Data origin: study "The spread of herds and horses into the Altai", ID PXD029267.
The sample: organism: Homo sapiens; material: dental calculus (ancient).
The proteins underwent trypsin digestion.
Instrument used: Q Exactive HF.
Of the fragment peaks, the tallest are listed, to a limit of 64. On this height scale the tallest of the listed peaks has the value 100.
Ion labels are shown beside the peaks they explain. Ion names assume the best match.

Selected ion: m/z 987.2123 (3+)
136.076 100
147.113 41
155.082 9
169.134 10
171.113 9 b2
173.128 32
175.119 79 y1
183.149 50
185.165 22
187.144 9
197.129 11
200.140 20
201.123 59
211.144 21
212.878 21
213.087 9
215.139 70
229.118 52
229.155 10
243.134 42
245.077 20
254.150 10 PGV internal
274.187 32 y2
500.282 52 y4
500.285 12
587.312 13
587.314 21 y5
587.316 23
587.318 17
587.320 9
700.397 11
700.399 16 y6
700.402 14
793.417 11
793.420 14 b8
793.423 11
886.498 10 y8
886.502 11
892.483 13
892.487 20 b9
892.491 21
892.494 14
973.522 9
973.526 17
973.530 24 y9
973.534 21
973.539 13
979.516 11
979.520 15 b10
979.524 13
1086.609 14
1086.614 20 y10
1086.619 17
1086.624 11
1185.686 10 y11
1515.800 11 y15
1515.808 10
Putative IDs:
- LGHAVDSIVSPGVIVSGGEVISSVLSPEVR, 90%
Modifications: none
Molecular formula: C130H219N35O43
Monoisotopic mass: 2958.6026 Da
Matched intensity: 27%